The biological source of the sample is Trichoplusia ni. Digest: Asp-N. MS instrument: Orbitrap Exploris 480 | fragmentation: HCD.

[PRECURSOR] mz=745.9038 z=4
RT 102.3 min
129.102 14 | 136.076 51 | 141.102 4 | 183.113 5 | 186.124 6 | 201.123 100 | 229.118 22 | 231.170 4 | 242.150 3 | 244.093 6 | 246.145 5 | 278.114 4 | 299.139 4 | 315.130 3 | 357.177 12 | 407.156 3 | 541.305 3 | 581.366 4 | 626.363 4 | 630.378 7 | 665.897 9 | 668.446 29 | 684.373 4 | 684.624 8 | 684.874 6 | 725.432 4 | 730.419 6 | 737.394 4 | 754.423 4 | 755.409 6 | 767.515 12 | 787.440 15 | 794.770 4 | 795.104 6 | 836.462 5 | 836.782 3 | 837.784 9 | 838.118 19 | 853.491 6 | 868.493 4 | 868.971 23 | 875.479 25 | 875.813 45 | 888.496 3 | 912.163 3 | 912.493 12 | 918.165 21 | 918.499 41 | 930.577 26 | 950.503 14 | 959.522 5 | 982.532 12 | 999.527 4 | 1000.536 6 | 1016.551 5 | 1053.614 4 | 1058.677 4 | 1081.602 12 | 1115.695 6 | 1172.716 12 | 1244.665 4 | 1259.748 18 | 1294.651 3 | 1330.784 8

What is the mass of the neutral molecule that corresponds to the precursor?
Subtract 1.00728 from the m/z and multiply the result by 4: 2979.586 Da.

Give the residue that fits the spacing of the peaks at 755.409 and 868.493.
The separation is 113.084, consistent with leucine or isoleucine (L/I) at residue mass 113.084.

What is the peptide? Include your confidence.
* DLQLERINVYYNEASGGKYVPRAILV: firm, 99%

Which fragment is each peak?
immonium Y at 136.08; internal-GK at 186.12; a2 at 201.12; b2 at 229.12; y2 at 231.17; internal-LQ at 242.15; internal-NE at 244.09; internal-YN at 278.11; internal-NEA at 315.13; b3 at 357.18; internal-YNE at 407.16; b9++ at 541.31; y12++ at 630.38; y13++ at 665.90; y6 at 668.45; y14++ at 730.42; b6-H2O at 737.39; b6 at 755.41; y7 at 767.52; y15++ at 787.44; y21+++ at 794.77; y21+++ iso1 at 795.10; y22+++ at 837.78; y22+++ iso1 at 838.12; b7 at 868.49; y16++ at 868.97; y23+++ at 875.48; y23+++ iso1 at 875.81; y24+++ at 918.17; y24+++ iso1 at 918.50; y8 at 930.58; y17++ at 950.50; b8 at 982.53; y9 at 1058.68; b9 at 1081.60; y10 at 1115.70; y11 at 1172.72; b10 at 1244.67; y12 at 1259.75; y13 at 1330.78

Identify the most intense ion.
m/z 201.123 is identified as a2, representing the first 2 residues (DL), charge 1+, minus CO.